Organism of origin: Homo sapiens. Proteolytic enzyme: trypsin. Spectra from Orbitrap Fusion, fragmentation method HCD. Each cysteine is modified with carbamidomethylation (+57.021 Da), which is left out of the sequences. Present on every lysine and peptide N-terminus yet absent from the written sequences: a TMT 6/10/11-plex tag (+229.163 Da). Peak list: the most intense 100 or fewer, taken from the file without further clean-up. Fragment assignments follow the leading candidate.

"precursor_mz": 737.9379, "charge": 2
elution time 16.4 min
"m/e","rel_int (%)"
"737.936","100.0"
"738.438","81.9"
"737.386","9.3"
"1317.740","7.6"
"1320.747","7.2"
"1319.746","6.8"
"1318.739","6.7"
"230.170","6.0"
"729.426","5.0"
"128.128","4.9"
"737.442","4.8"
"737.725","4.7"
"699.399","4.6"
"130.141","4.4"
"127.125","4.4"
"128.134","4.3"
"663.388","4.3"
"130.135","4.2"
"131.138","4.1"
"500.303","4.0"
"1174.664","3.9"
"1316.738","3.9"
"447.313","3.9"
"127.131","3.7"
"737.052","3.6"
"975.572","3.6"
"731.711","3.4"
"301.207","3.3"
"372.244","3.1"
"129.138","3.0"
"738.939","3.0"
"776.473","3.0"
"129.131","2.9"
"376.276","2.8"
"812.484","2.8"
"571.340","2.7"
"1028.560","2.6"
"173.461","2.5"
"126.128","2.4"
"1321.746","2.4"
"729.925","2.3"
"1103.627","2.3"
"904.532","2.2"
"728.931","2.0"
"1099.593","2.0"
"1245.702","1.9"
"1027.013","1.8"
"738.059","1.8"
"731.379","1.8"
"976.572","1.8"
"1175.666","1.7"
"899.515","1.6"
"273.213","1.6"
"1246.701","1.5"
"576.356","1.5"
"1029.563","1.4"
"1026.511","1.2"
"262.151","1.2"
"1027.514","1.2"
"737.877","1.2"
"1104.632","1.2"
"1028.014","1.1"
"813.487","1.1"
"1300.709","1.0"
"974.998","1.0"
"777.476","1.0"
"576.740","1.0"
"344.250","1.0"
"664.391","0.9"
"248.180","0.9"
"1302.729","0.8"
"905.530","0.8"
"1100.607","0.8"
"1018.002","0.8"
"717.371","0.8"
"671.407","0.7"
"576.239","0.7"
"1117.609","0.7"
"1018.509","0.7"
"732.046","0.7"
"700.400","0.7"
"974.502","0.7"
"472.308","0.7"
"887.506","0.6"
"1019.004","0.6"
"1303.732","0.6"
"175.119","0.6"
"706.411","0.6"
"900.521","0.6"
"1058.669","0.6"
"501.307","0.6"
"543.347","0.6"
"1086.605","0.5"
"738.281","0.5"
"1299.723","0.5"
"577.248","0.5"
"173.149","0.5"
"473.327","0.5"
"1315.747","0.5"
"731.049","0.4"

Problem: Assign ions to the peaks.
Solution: tag reporter (126.128); tag reporter (127.125); tag reporter (127.131); tag reporter (128.128); tag reporter (128.134); tag reporter (129.131); tag reporter (129.138); tag reporter (130.135); tag reporter (130.141); tag reporter (131.138); tag ion (230.170); a1 (273.213); b1 (301.207); a2 (344.250); b2 (372.244); y1 (376.276); y2 (447.313); a3 (472.308); b3 (500.303); b3 isotope (501.307); a4 (543.347); b4 (571.340); y3 (576.356); y4 (663.388); y4 isotope (664.391); a5 (671.407); b5 (699.399); b5 isotope (700.400); precursor-H2O(2+) (728.931); precursor-NH3(2+) (729.426); precursor-NH3(2+) isotope (729.925); precursor(2+) (737.936); precursor(2+) isotope (738.438); precursor(2+) 2nd isotope (738.939); y5 (776.473); y5 isotope (777.476); b6 (812.484); b6 isotope (813.487); y6-NH3 (887.506); b7 (899.515); b7 isotope (900.521); y6 (904.532); y6 isotope (905.530); y7 (975.572); y7 isotope (976.572); b8 (1028.560); b8 isotope (1029.563); y8-NH3 (1086.605); b9 (1099.593); y8 (1103.627); y8 isotope (1104.632); y9 (1174.664); y9 isotope (1175.666)

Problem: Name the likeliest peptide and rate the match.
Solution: AAQAQLSEAK (firm, 99%)